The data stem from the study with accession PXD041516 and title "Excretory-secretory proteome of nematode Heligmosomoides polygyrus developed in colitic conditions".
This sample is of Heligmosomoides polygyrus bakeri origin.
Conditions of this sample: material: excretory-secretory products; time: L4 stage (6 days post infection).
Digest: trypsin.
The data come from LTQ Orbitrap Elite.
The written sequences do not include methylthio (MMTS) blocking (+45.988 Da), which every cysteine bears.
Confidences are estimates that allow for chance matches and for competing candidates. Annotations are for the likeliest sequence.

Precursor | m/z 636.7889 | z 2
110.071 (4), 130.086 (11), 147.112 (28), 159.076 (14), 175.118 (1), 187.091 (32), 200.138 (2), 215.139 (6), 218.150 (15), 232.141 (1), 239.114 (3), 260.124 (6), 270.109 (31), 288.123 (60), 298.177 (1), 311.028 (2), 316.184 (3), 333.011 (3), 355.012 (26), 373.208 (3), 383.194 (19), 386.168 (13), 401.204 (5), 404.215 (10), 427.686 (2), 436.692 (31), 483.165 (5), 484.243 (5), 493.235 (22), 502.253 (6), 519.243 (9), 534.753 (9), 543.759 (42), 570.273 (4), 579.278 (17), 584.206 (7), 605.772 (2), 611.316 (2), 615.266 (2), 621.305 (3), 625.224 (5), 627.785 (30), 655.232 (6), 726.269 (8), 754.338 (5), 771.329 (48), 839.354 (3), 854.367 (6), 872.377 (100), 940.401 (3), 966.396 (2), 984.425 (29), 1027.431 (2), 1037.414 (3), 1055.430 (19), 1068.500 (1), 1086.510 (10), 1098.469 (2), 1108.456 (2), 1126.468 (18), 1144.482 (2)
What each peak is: 147.112 is y1 +K; 218.150 is y2 +A; 404.215 is y4 +DA; 519.243 is y5 +D; 771.329 is y7 +HD; 386.168 is y7++; 872.377 is y8 +T; 436.692 is y8++; 493.235 is y9++ +I; 1086.510 is y10 +T; 543.759 is y10++; 579.278 is y11++ +A; 288.123 is b3 +DAT; 401.204 is b4 +I; 502.253 is b5 +T; 754.338 is b7 +HD; 1055.430 is b10 +DDA; 1126.468 is b11 +A; 130.086 is y1-NH3; 200.138 is y2-H2O; 854.367 is y8-H2O; 427.686 is y8-H2O++; 1068.500 is y10-H2O; 534.753 is y10-H2O++; 570.273 is y11-H2O++; 270.109 is b3-H2O; 383.194 is b4-H2O; 484.243 is b5-H2O; 621.305 is b6-H2O; 1037.414 is b10-H2O; 1108.456 is b11-H2O; 159.076 is a2; 260.124 is a3; 373.208 is a4; 1027.431 is a10; 1098.469 is a11; 627.785 is precursor-H2O++; 215.139 is internal TI; 239.114 is internal TH; 110.071 is imm. H
Candidates, best first: {"DATITHDDDAAK": "98%"}
Modified residues: none | Chemical formula: C51H81N15O23 | Calculated mass: 1271.5630 Da | Mass error: +0.2 ppm | Share of listed intensity explained: 81% | Bond coverage: 9 of 11 | Species: Heligmosomoides polygyrus | Precursor neutral mass: 1271.563 Da | Termini: one end was not made by the enzyme